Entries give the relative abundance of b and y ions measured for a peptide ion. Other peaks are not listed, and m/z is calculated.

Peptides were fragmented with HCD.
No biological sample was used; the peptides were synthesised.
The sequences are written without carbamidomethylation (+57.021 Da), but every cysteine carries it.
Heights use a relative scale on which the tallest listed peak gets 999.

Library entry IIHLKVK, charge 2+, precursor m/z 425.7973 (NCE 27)
(624.419,999) (y5)
(312.713,972) (y5++)
(369.255,328) (y6++)
(147.113,308) (y1)
(487.360,260) (y4)
(364.234,222) (b3)
(227.175,142) (b2)
(737.503,129) (y6)
(374.276,95) (y3)
(246.181,74) (y2)
(477.318,60) (b4)
(704.482,53) (b6)
(605.413,41) (b5)

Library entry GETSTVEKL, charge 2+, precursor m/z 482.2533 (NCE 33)
(187.071,999) (b2)
(260.197,759) (y2)
(777.435,663) (y7)
(589.356,474) (y5)
(676.388,458) (y6)
(389.239,435) (y3)
(488.308,312) (y4)
(288.119,191) (b3)
(132.102,161) (y1)
(416.706,39) (b8++)
(295.181,22) (y5++)
(832.405,20) (b8)
(244.658,12) (y4++)
(375.151,10) (b4)
(476.199,9) (b5)
(704.310,8) (b7)

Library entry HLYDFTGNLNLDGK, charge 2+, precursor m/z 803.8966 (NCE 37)
(251.150,999) (b2)
(204.134,456) (y2)
(319.161,324) (y3)
(546.288,201) (y5)
(529.241,185) (b4)
(432.245,153) (y4)
(948.421,151) (b8)
(414.214,98) (b3)
(830.437,92) (y8)
(676.309,85) (b5)
(147.113,84) (y1)
(659.372,80) (y6)
(834.378,73) (b7)
(931.484,56) (y9)
(1061.505,52) (b9)
(1356.643,48) (y12)
(777.357,48) (b6)
(1175.548,44) (b10)
(1078.553,41) (y10)
(773.415,37) (y7)
(1193.580,32) (y11)
(531.256,25) (b9++)
(1469.727,13) (y13)
(1403.659,11) (b12)
(597.293,9) (y11++)
(474.714,7) (b8++)

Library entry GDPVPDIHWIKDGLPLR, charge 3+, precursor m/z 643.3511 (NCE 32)
(780.438,999) (y13++)
(674.398,176) (y11++)
(270.108,170) (b3)
(1097.647,159) (y9)
(555.361,148) (y5)
(617.856,135) (y10++)
(911.567,127) (y8)
(798.483,121) (y7)
(670.388,73) (y6)
(385.256,50) (y3)
(731.912,46) (y12++)
(878.499,46) (y15++)
(829.972,44) (y14++)
(369.177,42) (b4)
(175.119,40) (y1)
(173.056,37) (b2)
(1234.705,29) (y10)
(549.327,24) (y9++)
(498.340,7) (y4)

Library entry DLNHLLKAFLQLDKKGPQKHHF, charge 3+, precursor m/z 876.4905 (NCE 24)
(889.520,999) (b15++)
(553.815,884) (y9++)
(303.145,788) (y2)
(1018.084,721) (y17++)
(850.432,543) (y7)
(1094.634,458) (b19++)
(793.410,430) (y6)
(961.542,425) (y16++)
(593.304,423) (b5)
(440.204,421) (y3)
(897.494,386) (y15++)
(1163.163,381) (b20++)
(706.388,352) (b6)
(825.472,349) (b14++)
(1074.626,337) (y18++)
(480.220,298) (b4)
(978.527,226) (y8)
(918.031,209) (b16++)
(761.425,194) (b13++)
(1143.155,169) (y19++)
(861.976,145) (y14++)
(703.911,111) (b12++)
(1030.586,108) (b18++)
(489.767,105) (y8++)
(834.483,100) (b7)
(229.118,82) (b2)

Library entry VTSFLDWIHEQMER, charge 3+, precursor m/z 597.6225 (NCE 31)
(795.872,999) (y12++)
(829.362,986) (y6)
(678.822,637) (y10++)
(678.833,637) (b11++)
(846.396,425) (y13++)
(622.280,421) (y9++)
(201.123,391) (b2)
(942.446,382) (y7)
(415.185,309) (y6++)
(752.356,308) (y11++)
(692.303,303) (y5)
(564.766,234) (y8++)
(1243.552,219) (y9)
(1128.526,195) (y8)
(563.261,182) (y4)
(471.727,121) (y7++)
(175.119,96) (y1)
(1356.636,67) (y10)
(1356.658,67) (b11)
(435.202,64) (y3)
(304.162,23) (y2)

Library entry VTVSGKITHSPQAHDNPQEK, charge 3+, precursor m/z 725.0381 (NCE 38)
(501.267,999) (y4)
(201.123,951) (b2)
(1163.544,756) (y10)
(615.310,554) (y5)
(867.396,446) (y7)
(730.337,414) (y6)
(937.461,399) (y17++)
(938.433,352) (y8)
(582.276,309) (y10++)
(1250.576,302) (y11)
(276.155,254) (y2)
(147.113,246) (y1)
(434.201,203) (y7++)
(801.387,189) (y14++)
(986.995,188) (y18++)
(744.845,181) (y13++)
(893.945,177) (y16++)
(625.792,155) (y11++)
(1010.563,134) (b10)
(836.924,128) (b16++)
(404.214,76) (y3)
(685.424,75) (b7)
(1066.491,71) (y9)
(694.321,71) (y12++)
(1488.683,65) (y13)
(1037.519,63) (y19++)
(865.434,62) (y15++)
(1387.635,54) (y12)
(572.340,46) (b6)
(505.785,38) (b10++)

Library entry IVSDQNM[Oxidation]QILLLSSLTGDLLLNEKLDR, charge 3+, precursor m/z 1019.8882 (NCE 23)
(213.160,999) (b2)
(1423.252,811) (y25++)
(1007.083,571) (y18++)
(1258.194,416) (y22++)
(837.457,354) (y15++)
(950.541,332) (y17++)
(893.999,292) (y16++)
(300.192,282) (b3)
(1127.654,261) (y20++)
(543.277,235) (b5)
(1063.625,227) (y19++)
(1379.736,222) (y24++)
(415.219,185) (b4)
(1201.172,182) (y21++)
(887.495,162) (y7)
(557.335,139) (y9++)
(175.119,137) (y1)
(793.941,124) (y14++)
(1322.223,122) (y23++)
(774.410,120) (y6)
(1285.711,115) (y11)
(693.883,114) (y12++)
(1045.498,113) (b9)
(1000.579,94) (y8)
(1386.759,93) (y12)
(657.320,84) (b6)
(403.230,78) (y3)
(643.359,72) (y11++)
(1158.582,66) (b10)
(531.325,66) (y4)
(804.356,65) (b7)
(1271.666,59) (b11)
(932.414,49) (b8)
(290.146,47) (y2)
(1384.750,42) (b12)
(1384.759,42) (b25++)
(500.793,41) (y8++)
(750.425,41) (y13++)
(1113.663,36) (y9)
(1228.690,29) (y10)
(1442.273,28) (b26++)
(1673.907,24) (y15)
(1472.787,24) (y26++)
(660.367,22) (y5)
(1499.843,20) (y13)
(614.848,13) (y10++)

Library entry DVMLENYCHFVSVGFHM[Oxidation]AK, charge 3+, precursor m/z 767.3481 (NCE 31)
(215.103,999) (b2)
(977.951,510) (y16++)
(921.409,503) (y15++)
(346.143,502) (b3)
(892.435,384) (y8)
(706.334,367) (y6)
(1043.471,336) (y17++)
(856.887,243) (y14++)
(799.866,206) (y13++)
(365.185,201) (y3)
(991.503,169) (y9)
(502.244,169) (y4)
(147.113,80) (y1)
(459.227,80) (b4)
(1138.571,79) (y10)
(1275.630,70) (y11)
(638.319,61) (y11++)
(805.403,57) (y7)

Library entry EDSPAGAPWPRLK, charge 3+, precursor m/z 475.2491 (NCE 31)
(513.351,999) (y4)
(796.483,865) (y6)
(398.745,822) (y6++)
(546.819,544) (y10++)
(498.293,391) (y9++)
(462.774,218) (y8++)
(924.541,188) (y8)
(699.430,173) (y5)
(590.335,142) (y11++)
(245.077,135) (b2)
(434.264,98) (y7++)
(995.578,94) (y9)
(147.113,63) (y1)
(257.179,61) (y4++)
(867.520,44) (y7)
(647.849,31) (y12++)
(350.219,24) (y5++)
(557.220,23) (b6)
(416.298,23) (y3)
(628.257,21) (b7)
(332.109,21) (b3)
(260.197,18) (y2)

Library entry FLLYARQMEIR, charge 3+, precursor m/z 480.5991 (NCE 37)
(590.319,999) (y9++)
(175.119,588) (y1)
(288.203,554) (y2)
(533.777,300) (y8++)
(646.861,248) (y10++)
(261.160,199) (b2)
(676.345,127) (y5)
(452.245,114) (y7++)
(548.286,42) (y4)
(417.246,28) (y3)